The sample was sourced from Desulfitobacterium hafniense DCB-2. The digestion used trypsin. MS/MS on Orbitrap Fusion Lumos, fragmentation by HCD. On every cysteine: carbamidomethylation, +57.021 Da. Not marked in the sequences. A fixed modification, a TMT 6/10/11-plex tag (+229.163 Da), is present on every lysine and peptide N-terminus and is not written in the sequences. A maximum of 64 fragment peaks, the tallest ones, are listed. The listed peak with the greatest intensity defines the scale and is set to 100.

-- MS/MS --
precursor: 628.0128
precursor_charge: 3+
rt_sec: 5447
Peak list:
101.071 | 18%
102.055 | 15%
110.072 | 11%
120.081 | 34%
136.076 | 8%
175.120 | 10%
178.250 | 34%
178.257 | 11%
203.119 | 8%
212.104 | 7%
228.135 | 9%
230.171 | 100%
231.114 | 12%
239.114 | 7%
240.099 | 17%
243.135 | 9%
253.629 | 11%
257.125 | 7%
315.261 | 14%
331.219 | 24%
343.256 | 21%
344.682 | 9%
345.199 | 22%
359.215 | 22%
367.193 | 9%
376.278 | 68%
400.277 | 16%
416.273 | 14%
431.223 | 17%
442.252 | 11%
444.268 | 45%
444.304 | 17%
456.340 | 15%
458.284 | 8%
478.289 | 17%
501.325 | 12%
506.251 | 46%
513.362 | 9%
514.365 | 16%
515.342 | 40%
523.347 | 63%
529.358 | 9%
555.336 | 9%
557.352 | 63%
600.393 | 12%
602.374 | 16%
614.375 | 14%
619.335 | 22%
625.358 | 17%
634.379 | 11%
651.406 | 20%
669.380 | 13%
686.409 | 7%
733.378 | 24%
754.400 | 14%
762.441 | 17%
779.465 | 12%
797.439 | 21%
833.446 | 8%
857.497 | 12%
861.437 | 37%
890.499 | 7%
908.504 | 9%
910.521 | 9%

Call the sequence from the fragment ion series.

Precursor at m/z 628.0128 and 3+, hence neutral mass 1881.017 Da.

Reading from the C-terminal end, the y series starts at water plus a proton (19.018):
y1 376.278: +357.260 = K(+229.16)
y2 523.347: +147.069 = F
y3 651.406: +128.059 = Q
y4 779.465: +128.059 = Q
y5 908.504: +129.039 = E
The gap from the last y ion to the whole peptide (MH+) is 973.52, which corresponds to a stretch that the mass alone does not identify

For the b series, read from the N-terminus and start from a proton (1.007):
b1 359.215: +358.208 = E with the terminal +229.16
b2 506.251: +147.036 = M(+15.99)
b3 619.335: +113.084 = L/I
b4 733.378: +114.043 = N
b5 861.437: +128.059 = Q

Between the cleavages of b 861.437 and y 908.504, by the precursor mass: 113.09 = L/I

Peptide matched to the spectrum: EM[Oxidation]LNQLEQQFK, computed mass 1881.007 Da. These steps cannot tell L from I.

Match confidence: near certain
Assigned peaks: 230.171 = whole tag, 376.278 = y1, 523.347 = y2, 506.251 = b2, 861.437 = b5, 120.081 = immonium F, 733.378 = b4, 331.219 = a1, 619.335 = b3, 359.215 = b1, 797.439 = b5-CH4SO, 651.406 = y3, 101.071 = immonium Q, 762.441 = y4-NH3, 102.055 = immonium E, 669.380 = b4-CH4SO, 779.465 = y4, 442.252 = b2-CH4SO, 634.379 = y3-NH3, 910.521 = b6-CH4SO, 555.336 = b3-CH4SO, 908.504 = y5, 833.446 = a5, 890.499 = y5-H2O